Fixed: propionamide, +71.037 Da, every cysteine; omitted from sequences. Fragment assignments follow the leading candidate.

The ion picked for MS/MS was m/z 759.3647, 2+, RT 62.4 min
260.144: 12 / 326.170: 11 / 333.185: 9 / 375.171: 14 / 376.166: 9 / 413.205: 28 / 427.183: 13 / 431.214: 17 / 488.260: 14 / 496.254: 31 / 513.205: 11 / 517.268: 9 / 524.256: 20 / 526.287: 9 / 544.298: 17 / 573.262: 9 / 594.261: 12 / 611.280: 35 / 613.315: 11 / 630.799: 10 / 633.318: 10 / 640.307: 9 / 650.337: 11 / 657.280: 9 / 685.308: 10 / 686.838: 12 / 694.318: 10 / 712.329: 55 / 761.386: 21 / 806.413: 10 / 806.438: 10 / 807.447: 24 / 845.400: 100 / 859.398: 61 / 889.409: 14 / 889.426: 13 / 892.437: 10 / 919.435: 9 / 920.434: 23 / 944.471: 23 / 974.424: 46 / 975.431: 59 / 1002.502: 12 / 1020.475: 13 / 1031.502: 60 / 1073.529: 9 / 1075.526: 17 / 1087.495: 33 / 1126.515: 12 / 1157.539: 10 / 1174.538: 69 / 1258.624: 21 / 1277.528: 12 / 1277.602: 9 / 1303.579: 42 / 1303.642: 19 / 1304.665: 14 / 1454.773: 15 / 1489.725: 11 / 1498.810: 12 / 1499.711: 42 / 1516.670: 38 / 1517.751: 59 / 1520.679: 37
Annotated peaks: y3 = 333.185, y4 = 496.254, y5 = 611.280, y6 = 712.329, y7 = 859.398, y8 = 974.424, y9 = 1087.495, y10 = 1174.538, y11 = 1303.579, b4 = 431.214, b5 = 544.298, y5-NH3 = 594.261, y6-H2O = 694.318, b3-H2O = 326.170, b4-H2O = 413.205, b5-H2O = 526.287, b8-H2O = 889.426
Interpretation: LTESLDFTDYASR, 0.99
Modified residues: none; Monoisotopic mass: 1516.7046 Da

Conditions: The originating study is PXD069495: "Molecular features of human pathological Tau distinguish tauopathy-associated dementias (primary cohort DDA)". The biological material was derived from Homo sapiens. Experimental condition: material: cerebral cortex; clinical group: chronic traumatic encephalopathy; extract: sarkosyl-insoluble fraction. The proteins were cleaved with trypsin. MS/MS acquired on timsTOF Pro.